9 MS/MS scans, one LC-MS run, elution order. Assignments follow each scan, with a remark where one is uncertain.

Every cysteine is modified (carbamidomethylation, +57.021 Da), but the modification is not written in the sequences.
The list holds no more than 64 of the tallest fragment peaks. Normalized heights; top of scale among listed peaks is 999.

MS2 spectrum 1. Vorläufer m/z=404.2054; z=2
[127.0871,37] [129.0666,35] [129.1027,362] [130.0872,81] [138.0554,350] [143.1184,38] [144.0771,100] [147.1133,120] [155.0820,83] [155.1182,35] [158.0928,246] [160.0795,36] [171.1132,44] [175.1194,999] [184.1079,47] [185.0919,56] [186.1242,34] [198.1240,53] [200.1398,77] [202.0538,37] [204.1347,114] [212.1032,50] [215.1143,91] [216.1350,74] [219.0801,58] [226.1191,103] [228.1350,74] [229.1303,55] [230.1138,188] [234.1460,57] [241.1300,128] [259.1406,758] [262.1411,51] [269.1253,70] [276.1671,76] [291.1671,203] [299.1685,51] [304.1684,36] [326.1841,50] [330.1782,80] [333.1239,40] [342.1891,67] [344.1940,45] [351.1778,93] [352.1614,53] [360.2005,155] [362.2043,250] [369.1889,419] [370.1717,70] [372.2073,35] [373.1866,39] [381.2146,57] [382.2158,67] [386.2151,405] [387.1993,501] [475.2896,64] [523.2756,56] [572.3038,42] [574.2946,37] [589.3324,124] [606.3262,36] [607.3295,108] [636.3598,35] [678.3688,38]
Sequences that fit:
  AM[+15.9949]NLASGK - 90%
PTMs: oxidation on M2
Matched intensity: 21%
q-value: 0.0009
Neutral mass: 806.396 Da
Termini: one end was not made by the enzyme
Interpreted peaks:
- y_1, 147.1133
- y_2, 204.1347
- y_3, 291.1671
- y_4, 362.2043
- y_5, 475.2896
- y_6, 589.3324
- b_2, 219.0801
- b_3, 333.1239
- y_1-18, 129.1027
- y_1-17, 130.0872
- y_2-18, 186.1242
- y_4-18, 344.1940
- y_6-17, 572.3038
- b_2-64, 155.0820
- b_3-64, 269.1253
- parent-64^2, 372.2073

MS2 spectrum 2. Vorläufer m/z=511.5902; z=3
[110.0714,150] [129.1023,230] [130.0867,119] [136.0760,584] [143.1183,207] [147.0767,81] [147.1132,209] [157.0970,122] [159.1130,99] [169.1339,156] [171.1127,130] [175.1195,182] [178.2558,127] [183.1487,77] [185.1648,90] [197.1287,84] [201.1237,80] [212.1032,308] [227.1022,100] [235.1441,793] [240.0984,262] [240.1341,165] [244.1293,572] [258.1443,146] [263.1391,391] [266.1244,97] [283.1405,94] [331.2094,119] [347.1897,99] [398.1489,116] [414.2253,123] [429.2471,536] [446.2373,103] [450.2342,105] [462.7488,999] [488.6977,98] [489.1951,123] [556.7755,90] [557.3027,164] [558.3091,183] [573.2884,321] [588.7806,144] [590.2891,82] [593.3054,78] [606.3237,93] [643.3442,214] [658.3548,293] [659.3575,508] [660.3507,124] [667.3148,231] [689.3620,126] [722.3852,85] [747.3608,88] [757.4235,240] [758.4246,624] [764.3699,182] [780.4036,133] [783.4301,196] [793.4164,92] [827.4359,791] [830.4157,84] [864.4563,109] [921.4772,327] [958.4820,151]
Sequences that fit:
  VASVAM[+15.9949]GASHSQLMK - 90%
PTMs: oxidation on M6
Matched intensity: 14%
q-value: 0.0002
Species: Moorella thermoacetica
Neutral mass: 1531.749 Da
Termini: one end was not made by the enzyme
Interpreted peaks:
- y_1, 147.1132
- y_5, 606.3237
- y_7, 830.4157
- y_9, 958.4820
- y_11^2, 588.7806
- b_2, 171.1127
- b_3, 258.1443
- y_1-18, 129.1023
- y_1-17, 130.0867
- y_11-64^2, 556.7755
- b_3-18, 240.1341
- a_2, 143.1183
- immonium H, 110.0714

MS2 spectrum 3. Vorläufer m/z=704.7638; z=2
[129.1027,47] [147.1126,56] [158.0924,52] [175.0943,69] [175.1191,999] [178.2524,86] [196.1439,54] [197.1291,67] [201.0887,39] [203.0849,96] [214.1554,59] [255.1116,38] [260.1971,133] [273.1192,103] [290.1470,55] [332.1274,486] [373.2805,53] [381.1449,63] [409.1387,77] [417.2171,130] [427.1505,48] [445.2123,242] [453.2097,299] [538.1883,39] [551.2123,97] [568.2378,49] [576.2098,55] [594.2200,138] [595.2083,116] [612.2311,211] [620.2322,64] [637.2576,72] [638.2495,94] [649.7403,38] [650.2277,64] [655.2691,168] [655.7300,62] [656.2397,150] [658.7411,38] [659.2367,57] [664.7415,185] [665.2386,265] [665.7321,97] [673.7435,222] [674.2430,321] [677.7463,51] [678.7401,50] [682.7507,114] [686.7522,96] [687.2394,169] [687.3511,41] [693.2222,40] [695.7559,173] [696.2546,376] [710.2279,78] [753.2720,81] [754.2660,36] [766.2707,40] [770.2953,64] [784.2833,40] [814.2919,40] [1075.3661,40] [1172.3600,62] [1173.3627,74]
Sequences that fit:
  QIEETDSDYDR, carrying a calcium ion in place of two protons (+37.947 Da) at an undetermined site - 90%
Neutral mass: 1407.513 Da
Interpreted peaks:
- y_1, 175.1191
- y_2, 290.1470
- y_3, 453.2097
- y_4, 568.2378
- y_5, 655.2691
- y_6, 770.2953
- b_3, 409.1387
- b_4, 538.1883
- y_1-17, 158.0924
- y_2-17, 273.1192
- y_4-17, 551.2123
- y_5-18, 637.2576
- y_5-17, 638.2495
- y_6-17, 753.2720
- a_2, 214.1554
- a_3, 381.1449
- parent-18^2, 695.7559
- parent-17^2, 696.2546

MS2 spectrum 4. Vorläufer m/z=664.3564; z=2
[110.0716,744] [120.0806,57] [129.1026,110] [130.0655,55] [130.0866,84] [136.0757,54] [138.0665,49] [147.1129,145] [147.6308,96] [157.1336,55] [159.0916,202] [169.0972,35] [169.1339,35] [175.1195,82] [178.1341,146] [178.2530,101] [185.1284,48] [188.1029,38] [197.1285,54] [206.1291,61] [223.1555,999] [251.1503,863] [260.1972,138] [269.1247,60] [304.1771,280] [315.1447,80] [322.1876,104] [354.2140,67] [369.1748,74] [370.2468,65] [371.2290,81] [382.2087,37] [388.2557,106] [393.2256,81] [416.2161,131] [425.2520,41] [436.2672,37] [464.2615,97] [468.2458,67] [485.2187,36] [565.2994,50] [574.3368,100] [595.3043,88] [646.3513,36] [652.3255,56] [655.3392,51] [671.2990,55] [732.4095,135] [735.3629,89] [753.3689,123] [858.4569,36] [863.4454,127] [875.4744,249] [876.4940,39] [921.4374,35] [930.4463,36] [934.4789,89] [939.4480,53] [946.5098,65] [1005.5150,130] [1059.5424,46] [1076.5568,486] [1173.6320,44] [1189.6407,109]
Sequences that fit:
  HLAAAMGTWQLK isolated at M+1 - 99%
PTMs: none
Matched intensity: 75%
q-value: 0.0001
Neutral mass: 1326.698 Da (M+1 peak)
Interpreted peaks:
- y_1, 147.1129
- y_2, 260.1972
- y_3, 388.2557
- y_4, 574.3368
- y_6, 732.4095
- y_7, 863.4454
- y_8, 934.4789
- y_9, 1005.5150
- y_10, 1076.5568
- y_11, 1189.6407
- b_2, 251.1503
- b_3, 322.1876
- b_4, 393.2256
- b_5, 464.2615
- b_6, 595.3043
- b_7, 652.3255
- b_8, 753.3689
- b_9, 939.4480
- y_1-18, 129.1026
- y_1-17, 130.0866
- y_3-18, 370.2468
- y_3-17, 371.2290
- b_3-18, 304.1771
- b_8-18, 735.3629
- b_9-18, 921.4374
- a_2, 223.1555
- a_5, 436.2672
- parent-17^2, 655.3392
- int LA-28, 157.1336
- int LA, 185.1284
- int WQ, 315.1447
- immonium H, 110.0716
- immonium W, 159.0916

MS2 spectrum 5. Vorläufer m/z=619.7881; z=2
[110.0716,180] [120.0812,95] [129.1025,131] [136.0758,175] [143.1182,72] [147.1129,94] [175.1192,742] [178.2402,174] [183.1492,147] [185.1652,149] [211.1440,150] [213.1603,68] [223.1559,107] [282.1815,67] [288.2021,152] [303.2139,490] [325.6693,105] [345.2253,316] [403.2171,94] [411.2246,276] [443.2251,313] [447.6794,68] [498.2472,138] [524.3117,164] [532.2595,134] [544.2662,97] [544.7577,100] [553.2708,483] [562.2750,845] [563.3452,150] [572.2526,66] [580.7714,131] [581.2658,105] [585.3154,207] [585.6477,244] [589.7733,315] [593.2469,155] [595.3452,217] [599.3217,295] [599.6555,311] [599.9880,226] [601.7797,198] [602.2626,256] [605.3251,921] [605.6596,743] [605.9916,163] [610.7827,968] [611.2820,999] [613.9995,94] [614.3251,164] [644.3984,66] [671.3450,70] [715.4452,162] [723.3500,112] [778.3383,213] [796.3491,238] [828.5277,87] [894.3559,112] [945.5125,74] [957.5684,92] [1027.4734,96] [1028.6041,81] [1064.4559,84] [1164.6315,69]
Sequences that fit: unidentified
Neutral mass: 1237.562 Da

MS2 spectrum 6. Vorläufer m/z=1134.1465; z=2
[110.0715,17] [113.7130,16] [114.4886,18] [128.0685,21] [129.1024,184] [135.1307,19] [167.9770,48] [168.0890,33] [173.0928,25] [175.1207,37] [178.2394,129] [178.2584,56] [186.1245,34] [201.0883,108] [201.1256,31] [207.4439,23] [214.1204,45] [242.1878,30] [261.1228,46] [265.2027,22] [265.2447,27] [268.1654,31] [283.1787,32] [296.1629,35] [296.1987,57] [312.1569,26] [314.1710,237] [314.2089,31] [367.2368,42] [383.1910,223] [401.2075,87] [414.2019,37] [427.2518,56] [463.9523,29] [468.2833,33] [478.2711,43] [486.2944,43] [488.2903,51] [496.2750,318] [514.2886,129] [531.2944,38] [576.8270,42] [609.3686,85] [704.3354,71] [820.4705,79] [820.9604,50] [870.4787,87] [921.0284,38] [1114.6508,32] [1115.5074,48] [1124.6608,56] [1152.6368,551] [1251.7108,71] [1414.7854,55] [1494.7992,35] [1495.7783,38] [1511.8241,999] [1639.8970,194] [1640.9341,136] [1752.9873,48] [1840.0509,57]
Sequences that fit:
  EAILSIKPYVPGKPIEEVQR isolated at M+1 - 99%
PTMs: none
Matched intensity: 71%
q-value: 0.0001
Neutral mass: 2266.278 Da (M+1 peak)
Interpreted peaks:
- y_1, 175.1207
- y_4, 531.2944
- y_7, 870.4787
- y_10, 1152.6368
- y_10^2, 576.8270
- y_11, 1251.7108
- y_12, 1414.7854
- y_13, 1511.8241
- y_14, 1639.8970
- y_14^2, 820.4705
- y_15, 1752.9873
- y_16, 1840.0509
- b_2, 201.0883
- b_3, 314.1710
- b_4, 427.2518
- b_5, 514.2886
- b_10, 1114.6508
- y_13-17, 1494.7992
- b_3-18, 296.1629
- b_5-18, 496.2750
- b_6-18, 609.3686
- a_2, 173.0928
- a_5, 486.2944
- parent-18^2, 1124.6608
- int GK, 186.1245
- int LS, 201.1256
- int IK, 242.1878
- int PY, 261.1228
- int PGK, 283.1787
- int ILS-18, 296.1987
- int ILS, 314.2089
- int KPIE, 468.2833
- int KPYV, 488.2903

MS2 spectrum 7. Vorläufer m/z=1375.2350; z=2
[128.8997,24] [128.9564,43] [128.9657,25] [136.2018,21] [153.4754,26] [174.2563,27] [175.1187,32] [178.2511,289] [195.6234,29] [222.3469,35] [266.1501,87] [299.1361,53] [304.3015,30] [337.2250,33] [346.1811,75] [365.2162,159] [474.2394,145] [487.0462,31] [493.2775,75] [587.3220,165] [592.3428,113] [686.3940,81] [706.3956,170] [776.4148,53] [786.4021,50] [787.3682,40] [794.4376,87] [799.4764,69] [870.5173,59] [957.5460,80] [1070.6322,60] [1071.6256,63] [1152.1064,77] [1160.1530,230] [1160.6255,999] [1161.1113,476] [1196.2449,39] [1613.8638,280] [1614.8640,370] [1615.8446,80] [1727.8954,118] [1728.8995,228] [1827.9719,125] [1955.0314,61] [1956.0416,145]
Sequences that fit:
  IGTASPPAVQVN[+0.9840]PSSNSALSALVIQGNR - 40%
  IGTASPPAVQVNPSSN[+0.9840]SALSALVIQGNR - 30%
  IGTASPPAVQVNPSSNSALSALVIQGNR isolated at M+1 - 20%
Either deamidation, or the instrument picked a heavier isotope.
Species: Moorella thermoacetica
Neutral mass: 2748.455 Da
Interpreted peaks (top candidate):
- y_1, 175.1187
- y_3, 346.1811
- y_4, 474.2394
- y_5, 587.3220
- y_6, 686.3940
- y_7, 799.4764
- y_8, 870.5173
- y_9, 957.5460
- y_10, 1070.6322
- y_16, 1613.8638
- y_17, 1728.8995
- y_18, 1827.9719
- y_19, 1956.0416
- y_23^2, 1160.6255
- b_9, 794.4376
- y_14-18^2, 706.3956
- y_23-17^2, 1152.1064
- b_9-18, 776.4148
- int PPA, 266.1501
- int PPAV, 365.2162
- int PPAVQ, 493.2775
- int PPAVQV, 592.3428
- y_16 M+1, 1614.8640

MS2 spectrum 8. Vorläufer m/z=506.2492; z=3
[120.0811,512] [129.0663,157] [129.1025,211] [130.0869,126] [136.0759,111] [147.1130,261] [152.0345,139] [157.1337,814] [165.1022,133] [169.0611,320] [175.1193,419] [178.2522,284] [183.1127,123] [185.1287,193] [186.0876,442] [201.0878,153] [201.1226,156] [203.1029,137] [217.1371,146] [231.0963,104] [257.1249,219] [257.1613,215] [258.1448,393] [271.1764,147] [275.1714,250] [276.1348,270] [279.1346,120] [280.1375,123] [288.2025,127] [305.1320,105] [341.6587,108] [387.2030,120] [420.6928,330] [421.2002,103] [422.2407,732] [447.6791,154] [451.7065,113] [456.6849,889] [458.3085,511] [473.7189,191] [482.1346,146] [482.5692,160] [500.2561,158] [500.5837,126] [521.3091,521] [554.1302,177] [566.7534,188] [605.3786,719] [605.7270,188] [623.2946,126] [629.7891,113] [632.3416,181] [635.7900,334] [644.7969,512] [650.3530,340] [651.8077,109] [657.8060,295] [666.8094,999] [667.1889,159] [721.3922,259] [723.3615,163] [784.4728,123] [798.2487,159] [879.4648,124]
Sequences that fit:
  ALSIADTSDFGILR + a calcium ion in place of two protons (+37.947 Da) (site open) - 90%
Neutral mass: 1515.726 Da
Interpreted peaks:
- y_1, 175.1193
- y_2, 288.2025
- y_4, 458.3085
- y_5, 605.3786
- y_10^2, 566.7534
- y_11^2, 623.2946
- y_12^2, 666.8094
- y_13^3, 482.5692
- b_2, 185.1287
- y_2-17, 271.1764
- y_12-18^2, 657.8060
- a_2, 157.1337
- immonium F, 120.0811

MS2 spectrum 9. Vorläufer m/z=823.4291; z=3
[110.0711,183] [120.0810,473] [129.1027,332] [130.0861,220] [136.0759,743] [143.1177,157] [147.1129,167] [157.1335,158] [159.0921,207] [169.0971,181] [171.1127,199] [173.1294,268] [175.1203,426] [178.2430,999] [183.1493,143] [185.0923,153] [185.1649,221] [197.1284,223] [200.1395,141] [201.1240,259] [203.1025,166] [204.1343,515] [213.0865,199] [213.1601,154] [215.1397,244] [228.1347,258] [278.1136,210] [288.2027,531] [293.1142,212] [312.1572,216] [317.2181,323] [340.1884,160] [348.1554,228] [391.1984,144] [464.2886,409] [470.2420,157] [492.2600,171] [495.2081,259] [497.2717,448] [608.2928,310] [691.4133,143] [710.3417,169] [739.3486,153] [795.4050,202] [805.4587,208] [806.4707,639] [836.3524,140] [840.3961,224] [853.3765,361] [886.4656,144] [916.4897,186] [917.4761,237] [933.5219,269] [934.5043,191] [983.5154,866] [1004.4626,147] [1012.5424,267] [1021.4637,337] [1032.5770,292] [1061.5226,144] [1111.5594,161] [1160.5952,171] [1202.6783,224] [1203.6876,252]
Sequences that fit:
  TTYEIMNPAMIGLVQNNIFLGK isolated at M+1 - 99%
PTMs: none
Matched intensity: 40%
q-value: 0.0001
Neutral mass: 2467.265 Da (M+1 peak)
Interpreted peaks:
- y_1, 147.1129
- y_2, 204.1343
- y_3, 317.2181
- y_4, 464.2886
- y_6, 691.4133
- y_7, 805.4587
- y_8, 933.5219
- y_9, 1032.5770
- y_11, 1202.6783
- b_2, 203.1025
- b_4, 495.2081
- b_5, 608.2928
- b_7, 853.3765
- b_9, 1021.4637
- y_1-18, 129.1027
- y_1-17, 130.0861
- y_8-17, 916.4897
- b_2-18, 185.0923
- b_3-18, 348.1554
- b_7-17, 836.3524
- int PAMIG, 470.2420
- immonium F, 120.0810
- immonium Y, 136.0759
- y_11 M+1, 1203.6876

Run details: Species: Moorella thermoacetica ATCC 39073. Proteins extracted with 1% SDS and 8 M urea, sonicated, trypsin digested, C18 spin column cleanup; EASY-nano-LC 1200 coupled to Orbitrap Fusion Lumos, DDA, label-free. Conditions of this sample: strain: ATCC 39073. Digested with trypsin. The instrument in this experiment was Orbitrap Fusion Lumos; ions were fragmented by HCD.